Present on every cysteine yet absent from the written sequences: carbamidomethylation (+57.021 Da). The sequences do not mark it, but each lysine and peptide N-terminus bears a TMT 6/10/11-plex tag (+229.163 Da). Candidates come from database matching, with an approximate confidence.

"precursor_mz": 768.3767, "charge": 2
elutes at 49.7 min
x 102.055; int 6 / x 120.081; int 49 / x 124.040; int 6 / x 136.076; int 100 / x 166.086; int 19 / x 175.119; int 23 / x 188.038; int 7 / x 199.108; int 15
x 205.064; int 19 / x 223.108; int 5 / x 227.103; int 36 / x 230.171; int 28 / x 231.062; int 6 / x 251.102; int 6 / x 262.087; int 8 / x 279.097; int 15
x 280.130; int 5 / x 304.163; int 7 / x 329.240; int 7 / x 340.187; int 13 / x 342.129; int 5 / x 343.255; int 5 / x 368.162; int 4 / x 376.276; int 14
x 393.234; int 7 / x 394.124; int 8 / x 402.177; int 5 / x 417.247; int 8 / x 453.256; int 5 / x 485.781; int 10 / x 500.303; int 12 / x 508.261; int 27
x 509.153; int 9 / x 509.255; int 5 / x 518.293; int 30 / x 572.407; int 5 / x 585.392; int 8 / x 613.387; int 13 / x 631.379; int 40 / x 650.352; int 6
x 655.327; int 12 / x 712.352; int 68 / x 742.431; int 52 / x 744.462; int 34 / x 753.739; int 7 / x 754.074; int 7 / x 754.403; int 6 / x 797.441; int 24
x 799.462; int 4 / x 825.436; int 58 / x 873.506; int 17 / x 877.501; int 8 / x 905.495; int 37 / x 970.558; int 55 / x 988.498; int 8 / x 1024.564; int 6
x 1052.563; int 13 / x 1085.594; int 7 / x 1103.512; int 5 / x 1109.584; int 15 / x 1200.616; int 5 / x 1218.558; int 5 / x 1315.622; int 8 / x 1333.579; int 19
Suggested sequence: VGNIEYFGM(ox)GGF - confident
Modifications: oxidation on M9 | Calculated monoisotopic mass: 1534.7329 Da | Error: +3.9 ppm | Bonds covered: 10 of 11 | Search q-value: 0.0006 | Source protein: Sodium/potassium-transporting ATPase subunit beta-1 (Atp1b1, P07340) | Location: 225-236 | Precursor neutral mass: 1534.739 Da
Marked peaks: y1 +F (166.086), y2 +G (223.108), y3 +G (280.130), b1 +V (329.240), b3 +GN (500.303), b4 +I (613.387), b5 +E (742.431), b6 +Y (905.495), b7 +F (1052.563), b8 +G (1109.584), a4 (585.392), a6 (877.501), a7 (1024.564), int GM(ox)G (262.087), int YFG (368.162), Imm-E (102.055), Imm-F (120.081), Imm-Y (136.076), whole tag (230.171)

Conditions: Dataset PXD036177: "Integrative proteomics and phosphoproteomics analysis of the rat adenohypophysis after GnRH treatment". organism=Rattus norvegicus. Recorded for this sample: material: adenohypophysis; multiplexed conditions: negative control and GnRH (gonadorelin) treated. enzyme=trypsin. Fragmentation by HCD; spectra measured on Q Exactive HF.